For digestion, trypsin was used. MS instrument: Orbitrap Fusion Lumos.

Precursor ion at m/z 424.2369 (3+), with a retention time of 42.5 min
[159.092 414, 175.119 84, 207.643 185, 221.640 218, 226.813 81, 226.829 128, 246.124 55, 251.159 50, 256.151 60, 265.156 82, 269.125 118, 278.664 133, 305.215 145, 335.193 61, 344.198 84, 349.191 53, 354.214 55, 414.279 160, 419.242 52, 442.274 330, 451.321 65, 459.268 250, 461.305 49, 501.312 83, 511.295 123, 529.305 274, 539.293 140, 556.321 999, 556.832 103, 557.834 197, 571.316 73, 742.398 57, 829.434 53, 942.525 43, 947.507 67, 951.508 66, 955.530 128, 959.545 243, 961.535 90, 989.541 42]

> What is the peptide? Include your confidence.
(+304.21)-HSWPGNIR
P(correct): 0.99

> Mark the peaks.
immonium W at 159.092 | y1 at 175.119 | b1^2 at 221.640 | b2-H2O^2 at 256.151 | b2^2 at 265.156 | int. PGN at 269.125 | y5^2 at 278.664 | whole tag at 305.215 | b3-H2O^2 at 349.191 | a1 at 414.279 | b1 at 442.274 | y4 at 459.268 | a2 at 501.312 | b2-H2O at 511.295 | b2 at 529.305 | y5-NH3 at 539.293 | y5 at 556.321 | y6 at 742.398 | y7 at 829.434